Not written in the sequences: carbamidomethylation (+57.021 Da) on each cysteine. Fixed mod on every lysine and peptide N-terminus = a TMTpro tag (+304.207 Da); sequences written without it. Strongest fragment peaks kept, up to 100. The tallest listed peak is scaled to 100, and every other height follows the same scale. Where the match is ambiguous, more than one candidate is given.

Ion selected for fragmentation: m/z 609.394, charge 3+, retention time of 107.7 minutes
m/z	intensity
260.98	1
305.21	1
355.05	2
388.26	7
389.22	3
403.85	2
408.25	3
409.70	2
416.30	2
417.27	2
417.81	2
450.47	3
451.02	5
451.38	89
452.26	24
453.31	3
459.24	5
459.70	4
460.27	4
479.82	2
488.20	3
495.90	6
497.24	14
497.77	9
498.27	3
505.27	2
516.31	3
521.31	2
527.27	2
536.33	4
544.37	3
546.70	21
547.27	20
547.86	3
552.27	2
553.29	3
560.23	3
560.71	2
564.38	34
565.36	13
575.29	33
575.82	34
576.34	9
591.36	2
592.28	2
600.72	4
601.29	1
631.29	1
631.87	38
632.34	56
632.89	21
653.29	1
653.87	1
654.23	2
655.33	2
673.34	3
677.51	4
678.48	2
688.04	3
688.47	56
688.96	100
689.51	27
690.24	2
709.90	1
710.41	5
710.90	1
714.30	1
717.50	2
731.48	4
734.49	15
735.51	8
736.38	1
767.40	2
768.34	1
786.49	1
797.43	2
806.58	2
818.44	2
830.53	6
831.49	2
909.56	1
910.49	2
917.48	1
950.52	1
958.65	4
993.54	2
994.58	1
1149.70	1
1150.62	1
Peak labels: y5(2+) at 417.27, y1 at 451.38, y1 M+1 at 452.26, b6(2+) at 497.24, b7(2+) or y2-NH3 at 547.27, y2 at 564.38, y2 M+1 at 565.36, b8(2+) at 575.82, b9(2+) at 632.34, y3 at 677.51, y3 M+1 at 678.48, b10(2+) at 688.47, y4 at 734.49, y4 M+1 at 735.51, b5 at 830.53, b5 M+1 at 831.49, b6 at 993.54, b6 M+1 at 994.58, b8 at 1149.70
Candidate sequences:
* VLAELYVGLLK, very high, 99%
Chemical formula: C75[13C]14H150N14[15N]4O21; Matched intensity: 48%; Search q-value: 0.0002; From protein: L-proline glycine betaine binding ABC transporter protein ProX (KY5_4464, A0A291QCY5); Protein positions: 53-63; Taxon: Streptomyces formicae

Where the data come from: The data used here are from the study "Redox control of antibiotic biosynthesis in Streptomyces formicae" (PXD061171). The sample was prepared from Streptomyces formicae. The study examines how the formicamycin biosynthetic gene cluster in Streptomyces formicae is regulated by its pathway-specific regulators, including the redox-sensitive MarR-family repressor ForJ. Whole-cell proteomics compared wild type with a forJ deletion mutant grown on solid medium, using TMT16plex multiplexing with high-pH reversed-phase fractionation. Sample details: material: whole-cell biomass; medium: SFM agar; time: 5 days growth. For digestion, trypsin was used. Mass spectrometer: Orbitrap Eclipse. Fragmentation method: CID. Fragments were measured at unit resolution, so match them within 0.5 m/z.